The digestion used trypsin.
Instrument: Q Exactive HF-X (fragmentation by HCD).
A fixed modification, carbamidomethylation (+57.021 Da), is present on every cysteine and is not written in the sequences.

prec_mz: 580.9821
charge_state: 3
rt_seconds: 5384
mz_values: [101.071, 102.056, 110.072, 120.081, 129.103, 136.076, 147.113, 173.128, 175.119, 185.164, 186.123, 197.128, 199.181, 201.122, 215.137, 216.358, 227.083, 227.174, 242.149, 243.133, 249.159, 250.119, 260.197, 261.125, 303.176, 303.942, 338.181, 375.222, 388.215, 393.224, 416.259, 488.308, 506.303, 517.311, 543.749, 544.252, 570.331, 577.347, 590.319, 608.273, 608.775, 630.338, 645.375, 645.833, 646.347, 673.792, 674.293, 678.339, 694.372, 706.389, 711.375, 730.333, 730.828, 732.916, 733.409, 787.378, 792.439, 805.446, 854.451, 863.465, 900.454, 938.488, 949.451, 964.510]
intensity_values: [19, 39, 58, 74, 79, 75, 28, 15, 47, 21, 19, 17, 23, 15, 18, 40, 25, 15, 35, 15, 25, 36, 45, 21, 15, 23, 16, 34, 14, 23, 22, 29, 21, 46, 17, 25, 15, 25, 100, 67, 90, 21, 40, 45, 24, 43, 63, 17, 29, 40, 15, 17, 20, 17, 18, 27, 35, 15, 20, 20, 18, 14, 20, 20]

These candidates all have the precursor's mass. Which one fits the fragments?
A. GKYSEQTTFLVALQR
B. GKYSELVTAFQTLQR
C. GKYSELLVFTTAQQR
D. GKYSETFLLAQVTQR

B, GKYSELVTAFQTLQR.

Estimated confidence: high, 99%
Peak annotations:
101.07: Imm-Q
102.06: Imm-E
120.08: Imm-F
136.08: Imm-Y
175.12: y1+
186.12: b2+
303.18: y2+
388.22: y6-NH3++
416.26: y3+
517.31: y4+
645.38: y5+
678.34: b6+
711.38: b13-NH3++
792.44: y6+
863.47: y7+
964.51: y8+